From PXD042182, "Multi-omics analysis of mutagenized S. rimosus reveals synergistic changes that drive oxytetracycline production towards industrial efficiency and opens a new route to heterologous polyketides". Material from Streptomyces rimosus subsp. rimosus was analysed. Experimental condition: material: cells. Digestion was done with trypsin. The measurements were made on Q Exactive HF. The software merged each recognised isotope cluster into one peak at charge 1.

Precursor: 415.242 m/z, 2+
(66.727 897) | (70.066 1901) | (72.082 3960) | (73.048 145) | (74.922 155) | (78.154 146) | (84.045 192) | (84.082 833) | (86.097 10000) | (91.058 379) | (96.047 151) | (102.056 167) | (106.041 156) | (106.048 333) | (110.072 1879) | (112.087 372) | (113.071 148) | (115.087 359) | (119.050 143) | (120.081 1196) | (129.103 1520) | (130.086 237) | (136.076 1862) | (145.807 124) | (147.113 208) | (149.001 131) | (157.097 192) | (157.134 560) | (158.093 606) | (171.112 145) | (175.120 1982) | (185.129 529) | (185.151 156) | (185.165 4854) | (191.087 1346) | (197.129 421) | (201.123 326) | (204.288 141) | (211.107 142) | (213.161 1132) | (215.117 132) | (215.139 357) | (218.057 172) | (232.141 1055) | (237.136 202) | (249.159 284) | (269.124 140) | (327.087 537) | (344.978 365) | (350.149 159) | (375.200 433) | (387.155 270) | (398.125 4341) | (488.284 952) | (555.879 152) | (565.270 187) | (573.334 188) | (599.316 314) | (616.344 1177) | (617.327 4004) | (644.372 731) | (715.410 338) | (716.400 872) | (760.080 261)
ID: LVELAER (prob. 95%)
Molecular formula: C36H64N10O12; Observed mass: 828.469 Da; Order taken from the database: A5-E6
Assigned peaks: 86.097 -> Imm-L/I, 185.165 -> a2, 617.327 -> y5, 72.082 -> Imm-V, 175.120 -> y1, 213.161 -> b2, 488.284 -> y4, 716.400 -> y6, 158.093 -> y1-NH3, 157.134 -> int. LA-CO, 185.129 -> int. LA, 375.200 -> y3, 112.087 -> Imm-R-NH3, 599.316 -> y5-H2O, 84.045 -> Imm-E-H2O, 102.056 -> Imm-E